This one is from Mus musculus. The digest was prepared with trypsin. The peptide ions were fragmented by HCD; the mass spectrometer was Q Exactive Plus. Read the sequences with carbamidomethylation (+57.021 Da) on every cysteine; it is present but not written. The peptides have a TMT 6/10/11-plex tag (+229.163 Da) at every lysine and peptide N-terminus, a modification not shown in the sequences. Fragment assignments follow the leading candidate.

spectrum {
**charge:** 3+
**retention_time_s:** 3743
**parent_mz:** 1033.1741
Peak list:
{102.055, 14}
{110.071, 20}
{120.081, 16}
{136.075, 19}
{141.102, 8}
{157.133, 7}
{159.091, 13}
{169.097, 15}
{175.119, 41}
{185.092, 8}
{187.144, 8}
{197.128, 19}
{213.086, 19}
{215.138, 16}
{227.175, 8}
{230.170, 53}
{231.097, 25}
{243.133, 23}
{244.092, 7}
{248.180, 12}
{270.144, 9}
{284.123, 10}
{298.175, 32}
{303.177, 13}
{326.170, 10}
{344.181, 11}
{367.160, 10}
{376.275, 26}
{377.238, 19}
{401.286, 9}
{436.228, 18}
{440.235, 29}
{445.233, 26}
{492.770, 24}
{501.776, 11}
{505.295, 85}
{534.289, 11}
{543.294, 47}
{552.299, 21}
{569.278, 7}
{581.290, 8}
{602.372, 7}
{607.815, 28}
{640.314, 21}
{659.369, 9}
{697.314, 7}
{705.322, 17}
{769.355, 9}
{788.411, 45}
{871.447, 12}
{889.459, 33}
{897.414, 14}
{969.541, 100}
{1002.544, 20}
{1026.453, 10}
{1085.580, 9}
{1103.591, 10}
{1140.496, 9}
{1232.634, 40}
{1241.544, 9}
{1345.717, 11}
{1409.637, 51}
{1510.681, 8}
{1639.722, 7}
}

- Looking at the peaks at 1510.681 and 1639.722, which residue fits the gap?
  Gap: 129.041 | Match: glutamate (E) | Residue mass: 129.043

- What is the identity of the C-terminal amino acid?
  Arginine, written R.

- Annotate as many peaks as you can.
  [(175.119, "y1 +R"), (303.177, "y2 +Q"), (440.235, "y3 +H"), (569.278, "y4 +E"), (640.314, "y5 +A"), (769.355, "y6 +E"), (897.414, "y7 +Q"), (1026.453, "y8 +E"), (1140.496, "y9 +N"), (1241.544, "y10 +T"), (1409.637, "y12 +PA"), (705.322, "y12^2"), (1510.681, "y13 +T"), (1639.722, "y14 +E"), (377.238, "b1 +F"), (505.295, "b2 +Q"), (659.369, "b4 +PG"), (788.411, "b5 +E"), (889.459, "b6 +T"), (1002.544, "b7 +L"), (1103.591, "b8 +T"), (1232.634, "b9 +E"), (1345.717, "b10 +I"), (871.447, "b6-H2O"), (1085.580, "b8-H2O"), (141.102, "int PA-CO"), (169.097, "int PA"), (187.144, "int TL-CO"), (197.128, "int TL-H2O"), (213.086, "int ET-H2O"), (215.138, "int TL"), (227.175, "int IL"), (231.097, "int ET"), (243.133, "int EI"), (244.092, "int NE"), (270.144, "int TPA"), (284.123, "int PGE"), (326.170, "int ETL-H2O"), (344.181, "int ETL"), (102.055, "immonium E"), (110.071, "immonium H"), (120.081, "immonium F"), (230.170, "intact tag")]

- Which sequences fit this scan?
  FQPGETLTEILETPATNEQEAEHQR
ID confidence: 0.99